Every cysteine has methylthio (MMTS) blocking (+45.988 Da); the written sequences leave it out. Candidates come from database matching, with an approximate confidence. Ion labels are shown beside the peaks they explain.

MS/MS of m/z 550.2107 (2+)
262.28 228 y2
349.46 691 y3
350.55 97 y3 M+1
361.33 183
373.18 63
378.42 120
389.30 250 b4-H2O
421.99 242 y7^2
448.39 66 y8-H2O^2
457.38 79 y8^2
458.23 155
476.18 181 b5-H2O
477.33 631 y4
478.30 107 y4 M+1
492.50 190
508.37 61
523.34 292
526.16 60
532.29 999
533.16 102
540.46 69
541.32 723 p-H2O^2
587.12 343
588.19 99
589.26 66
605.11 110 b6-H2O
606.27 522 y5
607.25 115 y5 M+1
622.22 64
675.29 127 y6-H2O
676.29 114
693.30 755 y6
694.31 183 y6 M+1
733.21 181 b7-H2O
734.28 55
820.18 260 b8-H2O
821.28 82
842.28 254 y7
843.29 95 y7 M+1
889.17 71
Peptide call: EGACSEQSSR
P(correct): 0.99
Modifications: only the fixed ones
Precursor error: -0.1 ppm
Protein: ATP synthase subunit gamma (BEMITA_LOCUS2907, A0A9P0A374)
Protein positions: 236-245
Organism: Bemisia tabaci

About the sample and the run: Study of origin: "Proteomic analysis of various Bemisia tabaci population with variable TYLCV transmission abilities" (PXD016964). In terms of species, the sample is from Bemisia tabaci. The sample: material: whole adult insects; medium: cotton seedlings. Protease used: trypsin. The data come from LTQ Orbitrap Velos. Fragment m/z values are accurate only to about 0.5.